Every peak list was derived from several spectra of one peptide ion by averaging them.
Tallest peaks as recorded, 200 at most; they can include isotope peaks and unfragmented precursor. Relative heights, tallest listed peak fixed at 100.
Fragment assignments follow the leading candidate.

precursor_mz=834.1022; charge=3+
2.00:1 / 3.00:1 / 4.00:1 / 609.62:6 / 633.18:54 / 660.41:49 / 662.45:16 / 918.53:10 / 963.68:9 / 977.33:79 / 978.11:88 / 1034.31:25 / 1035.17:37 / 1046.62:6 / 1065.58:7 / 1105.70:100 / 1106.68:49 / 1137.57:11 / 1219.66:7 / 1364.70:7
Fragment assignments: y5 660.41; y11 1364.70; b10 2+ 633.18; b16 2+ 977.33; b17 2+ +N 1034.31; b19 2+ +AA 1105.70; y7-NH3 918.53; y8-H2O 1046.62
Candidate: [iTRAQ4plex]-LGEHN[Deamidated]IDVLEGNEQFINAAK[iTRAQ4plex] - 0.50 / [iTRAQ4plex]-LGEHNIDVLEGNEQ[Deamidated]FINAAK[iTRAQ4plex] - 0.20 / [iTRAQ4plex]-LGEHNIDVLEGN[Deamidated]EQFINAAK[iTRAQ4plex] - 0.15 / something else - 0.15
The peaks do not settle the modification site.

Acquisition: Source organism: Arabidopsis thaliana. MS2 fragmentation method: CID. Low-resolution MS/MS; allow 0.5 m/z on fragment masses.